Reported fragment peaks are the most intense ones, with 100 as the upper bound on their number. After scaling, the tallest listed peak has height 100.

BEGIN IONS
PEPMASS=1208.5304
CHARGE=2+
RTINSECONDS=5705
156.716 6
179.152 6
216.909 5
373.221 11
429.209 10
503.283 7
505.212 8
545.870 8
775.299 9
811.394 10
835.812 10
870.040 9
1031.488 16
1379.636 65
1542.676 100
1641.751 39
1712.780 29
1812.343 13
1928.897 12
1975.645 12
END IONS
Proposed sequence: VNC[Carbamidomethyl]DGSAAVYGQYGYSSYTPTR
Estimated confidence: 0.90
Alternative assignments: n/a
Modified residues: carbamidomethylation on C3 | Monoisotopic mass: 2415.0437 Da | Mass error: +1.0 ppm | Intensity explained: 72% | Bonds covered: 7 of 21 | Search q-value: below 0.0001 | Source protein: Calcium-binding protein (B9G79_08130, A0A1Z3N7Z8) | Protein's organism: Bdellovibrio bacteriovorus | Precursor neutral mass: 2415.046 Da | Order not shown by the fragments: V1-A7, G11-Y13, G14-Y15, S16-T19, P20-R22
Ions assigned: 373.22 is y3, 775.30 is b8, 811.39 is y7, 1031.49 is y9, 1379.64 is y12, 1542.68 is y13, 1641.75 is y14, 1712.78 is y15

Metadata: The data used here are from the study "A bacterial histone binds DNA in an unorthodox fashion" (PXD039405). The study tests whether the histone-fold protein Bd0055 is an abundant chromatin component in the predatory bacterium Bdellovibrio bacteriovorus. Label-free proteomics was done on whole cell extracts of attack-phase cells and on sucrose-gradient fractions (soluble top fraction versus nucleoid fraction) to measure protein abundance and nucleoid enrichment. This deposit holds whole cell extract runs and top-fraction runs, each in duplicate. Conditions of this sample: organism: Bdellovibrio bacteriovorus; material: cells; extract: whole cell extract; method: Q Exactive, HCD, 120 min gradient. Proteolytic enzyme: trypsin. How were the ions fragmented? By HCD.